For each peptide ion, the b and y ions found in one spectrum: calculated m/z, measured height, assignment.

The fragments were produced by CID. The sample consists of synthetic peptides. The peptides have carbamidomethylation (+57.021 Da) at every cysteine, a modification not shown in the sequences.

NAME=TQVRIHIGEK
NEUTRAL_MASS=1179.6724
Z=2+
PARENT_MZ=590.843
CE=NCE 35
[1034.57,32] = b9
[951.57,10] = y8
[905.53,90] = b8
[852.51,7] = y7
[848.51,61] = b7
[735.43,76] = b6
[696.40,10] = y6
[598.37,10] = b5
[583.32,22] = y5
[540.32,7] = y9^2
[517.79,100] = b9^2
[485.28,20] = b4
[476.29,10] = y8^2
[453.27,17] = b8^2
[446.26,37] = y4
[426.76,5] = y7^2
[424.76,20] = b7^2
[368.22,12] = b6^2
[333.18,37] = y3
[276.16,83] = y2
[230.11,7] = b2

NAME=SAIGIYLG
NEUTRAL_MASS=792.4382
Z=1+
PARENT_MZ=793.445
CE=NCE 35
[718.41,100] = b7
[635.38,16] = y6
[605.33,64] = b6
[522.29,3] = y5
[465.27,1] = y4
[442.27,24] = b5
[352.19,1] = y3
[329.18,5] = b4

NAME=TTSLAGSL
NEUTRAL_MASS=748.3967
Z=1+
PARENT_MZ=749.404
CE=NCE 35
[618.31,100] = b7
[547.31,67] = y6
[531.28,30] = b6
[474.26,57] = b5
[460.28,37] = y5
[403.22,17] = b4
[347.19,13] = y4
[290.13,2] = b3